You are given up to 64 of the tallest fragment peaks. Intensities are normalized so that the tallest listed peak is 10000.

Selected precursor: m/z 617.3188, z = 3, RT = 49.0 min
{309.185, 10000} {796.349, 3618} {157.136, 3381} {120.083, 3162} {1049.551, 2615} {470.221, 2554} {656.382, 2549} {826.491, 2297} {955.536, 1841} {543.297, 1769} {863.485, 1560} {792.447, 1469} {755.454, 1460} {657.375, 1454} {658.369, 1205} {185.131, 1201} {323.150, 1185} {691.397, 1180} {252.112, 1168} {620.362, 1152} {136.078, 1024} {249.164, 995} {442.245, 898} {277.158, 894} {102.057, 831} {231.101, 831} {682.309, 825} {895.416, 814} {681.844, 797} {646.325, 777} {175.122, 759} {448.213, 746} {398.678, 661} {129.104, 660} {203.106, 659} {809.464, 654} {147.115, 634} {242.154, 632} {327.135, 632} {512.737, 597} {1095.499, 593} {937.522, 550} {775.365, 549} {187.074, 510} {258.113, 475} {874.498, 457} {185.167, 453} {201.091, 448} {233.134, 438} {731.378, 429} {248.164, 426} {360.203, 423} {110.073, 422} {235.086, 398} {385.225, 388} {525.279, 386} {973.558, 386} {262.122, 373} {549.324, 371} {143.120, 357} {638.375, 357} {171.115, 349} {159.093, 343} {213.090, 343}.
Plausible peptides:
1) NHAFPDNVEAVLTGHTK [98%]
Mods: none | Molecular formula: C81H124N24O26 | Error: +12.3 ppm | Bond coverage: 14 of 16 | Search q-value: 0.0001 | From protein: D-alanine aminotransferase (dat, A0A1D2L7U6) | Residues: 100-116 | Species: Brochothrix thermosphacta | Precursor neutral mass: 1848.935 Da | Order taken from the database: N1-H2, P5-D6
Fragment ions:
{309.185, 10000} [?] {796.349, 3618} [b7] {157.136, 3381} [?] {120.083, 3162} [imm. F] {1049.551, 2615} [?] {470.221, 2554} [b4] {656.382, 2549} [y6] {826.491, 2297} [y8] {955.536, 1841} [y9] {543.297, 1769} [y5] {863.485, 1560} [?] {792.447, 1469} [?] {755.454, 1460} [y7] {657.375, 1454} [?] {658.369, 1205} [?] {185.131, 1201} [?] {323.150, 1185} [b3] {691.397, 1180} [?] {252.112, 1168} [b2] {620.362, 1152} [?] {136.078, 1024} [?] {249.164, 995} [?] {442.245, 898} [y4] {277.158, 894} [?] {102.057, 831} [imm. E] {231.101, 831} [?] {682.309, 825} [b6] {895.416, 814} [b8] {681.844, 797} [?] {646.325, 777} [?] {175.122, 759} [?] {448.213, 746} [b8++] {398.678, 661} [b7++] {129.104, 660} [y1-H2O] {203.106, 659} [?] {809.464, 654} [y8-NH3] {147.115, 634} [y1] {242.154, 632} [?] {327.135, 632} [internal PDN] {512.737, 597} [b9++] {1095.499, 593} [b10] {937.522, 550} [y9-H2O] {775.365, 549} [?] {187.074, 510} [?] {258.113, 475} [?] {874.498, 457} [?] {185.167, 453} [?] {201.091, 448} [internal EA] {233.134, 438} [?] {731.378, 429} [?] {248.164, 426} [y2] {360.203, 423} [?] {110.073, 422} [imm. H] {235.086, 398} [b2-NH3] {385.225, 388} [y3] {525.279, 386} [?] {973.558, 386} [?] {262.122, 373} [?] {549.324, 371} [?] {143.120, 357} [internal AV-CO] {638.375, 357} [y6-H2O] {171.115, 349} [internal AV] {159.093, 343} [?] {213.090, 343} [internal PD].
Probable co-eluting peptide: AIGEATAANFLR [z=2] - 175.122: y1, 185.131: b2, 242.154: b3, 549.324: y4, 620.362: y5, 691.397: y6, 792.447: y7, 863.485: y8, 1049.551: y10

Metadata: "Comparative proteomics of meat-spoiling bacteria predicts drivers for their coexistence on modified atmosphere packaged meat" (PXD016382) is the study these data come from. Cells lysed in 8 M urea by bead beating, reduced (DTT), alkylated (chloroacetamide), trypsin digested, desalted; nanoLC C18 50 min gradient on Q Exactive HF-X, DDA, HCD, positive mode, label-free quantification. Conditions of this sample: material: bacterial cells; medium: meat simulation medium; time: exponential growth phase. enzyme=trypsin. Which instrument and fragmentation? Q Exactive HF-X and HCD.